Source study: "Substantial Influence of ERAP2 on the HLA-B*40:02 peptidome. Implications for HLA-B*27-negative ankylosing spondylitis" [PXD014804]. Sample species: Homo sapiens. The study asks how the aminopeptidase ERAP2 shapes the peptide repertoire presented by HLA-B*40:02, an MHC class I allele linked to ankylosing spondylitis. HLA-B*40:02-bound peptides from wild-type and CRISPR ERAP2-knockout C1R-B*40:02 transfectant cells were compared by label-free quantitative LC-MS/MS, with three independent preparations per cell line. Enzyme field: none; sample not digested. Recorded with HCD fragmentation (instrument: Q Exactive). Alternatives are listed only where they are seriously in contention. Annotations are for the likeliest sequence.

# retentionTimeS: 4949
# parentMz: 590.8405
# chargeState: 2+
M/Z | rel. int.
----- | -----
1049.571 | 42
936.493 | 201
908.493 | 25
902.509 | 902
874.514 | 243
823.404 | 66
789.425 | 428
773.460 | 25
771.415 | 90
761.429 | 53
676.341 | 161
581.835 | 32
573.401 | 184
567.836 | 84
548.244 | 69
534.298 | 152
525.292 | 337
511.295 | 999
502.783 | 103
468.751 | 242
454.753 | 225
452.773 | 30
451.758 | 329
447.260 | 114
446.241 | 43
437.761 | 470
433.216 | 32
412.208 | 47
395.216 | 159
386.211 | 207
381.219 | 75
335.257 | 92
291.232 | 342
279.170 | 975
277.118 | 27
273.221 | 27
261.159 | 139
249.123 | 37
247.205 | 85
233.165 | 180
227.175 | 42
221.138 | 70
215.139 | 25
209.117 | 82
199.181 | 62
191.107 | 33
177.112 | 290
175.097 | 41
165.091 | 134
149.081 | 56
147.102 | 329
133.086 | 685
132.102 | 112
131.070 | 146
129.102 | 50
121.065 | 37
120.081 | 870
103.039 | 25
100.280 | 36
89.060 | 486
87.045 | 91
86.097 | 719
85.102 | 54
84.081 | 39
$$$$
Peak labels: 84.08: imm. K-NH3, 86.10: imm. L/I, 120.08: imm. F, 132.10: y1+, 199.18: int LI-CO, 227.18: int LI, 249.12: a2+, 261.16: y2-H2O+, 277.12: b2+, 279.17: y2+, 386.21: b6-H2O++, 395.22: b6++, 433.22: b3+, 451.76: b7++, 525.29: b8++, 548.24: b4+, 581.84: parent-H2O++, 676.34: b5+, 761.43: a6+, 771.42: b6-H2O+, 789.43: b6+, 874.51: a7+, 902.51: b7+, 1049.57: b8+
Rank 1: FERDKLIFL
Certainty: near certain
Modifications: none | Molecular formula: C57H89N13O14 | Intensity explained: 48% | Bonds covered: 7 of 8 | Taxon: Homo sapiens